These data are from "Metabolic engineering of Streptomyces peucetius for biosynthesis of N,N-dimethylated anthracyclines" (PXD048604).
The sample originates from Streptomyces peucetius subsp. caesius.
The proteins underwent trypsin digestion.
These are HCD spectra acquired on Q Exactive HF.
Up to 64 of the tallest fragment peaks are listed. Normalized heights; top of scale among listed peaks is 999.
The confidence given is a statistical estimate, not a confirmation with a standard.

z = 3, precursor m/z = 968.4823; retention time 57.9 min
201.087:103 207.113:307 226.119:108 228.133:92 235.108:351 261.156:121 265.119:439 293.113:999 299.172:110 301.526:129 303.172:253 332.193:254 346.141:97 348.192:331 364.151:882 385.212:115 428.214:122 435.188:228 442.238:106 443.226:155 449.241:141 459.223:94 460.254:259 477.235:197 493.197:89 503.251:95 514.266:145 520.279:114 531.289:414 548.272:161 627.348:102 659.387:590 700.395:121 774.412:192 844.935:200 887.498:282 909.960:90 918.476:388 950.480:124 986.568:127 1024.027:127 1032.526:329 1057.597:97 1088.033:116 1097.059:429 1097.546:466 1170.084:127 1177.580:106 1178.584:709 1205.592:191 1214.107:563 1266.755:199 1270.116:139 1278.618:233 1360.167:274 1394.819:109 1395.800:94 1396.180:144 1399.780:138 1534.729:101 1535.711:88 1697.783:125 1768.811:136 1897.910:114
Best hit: LAYEAYEEVFSSDRWAVLDKAQANK (99%)
Monoisotopic mass: 2902.4137 Da
Matched intensity: 78%
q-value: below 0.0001
Observed mass: 2902.425 Da
Order not shown by the fragments: L1-A2, E8-V9, S11-D13, R14-W15, N24-K25
Fragment annotation: 201.09 internal EA, 207.11 internal AY-CO, 235.11 internal AY, 261.16 y2, 265.12 internal YE-CO, 293.11 internal YE, 332.19 y3, 346.14 internal AYE-H2O, 348.19 b3, 364.15 internal AYE, 435.19 internal AYEA, 443.23 y4-NH3, 449.24 a4, 459.22 b4-H2O, 460.25 y4, 477.24 b4, 514.27 y5-NH3, 520.28 a5, 531.29 y5, 548.27 b5, 659.39 y6, 700.40 y12 2+, 774.41 y7, 844.94 y15 2+, 887.50 y8, 909.96 y16-NH3 2+, 918.48 y16 2+, 986.57 y9, 1024.03 y18-NH3 2+, 1032.53 y18 2+, 1057.60 y10, 1088.03 y19-H2O 2+, 1097.06 y19 2+, 1170.08 y20-NH3 2+, 1178.58 y20 2+, 1205.59 y21-NH3 2+, 1214.11 y21 2+, 1270.12 y22-NH3 2+, 1278.62 y22 2+, 1360.17 y23 2+, 1399.78 y12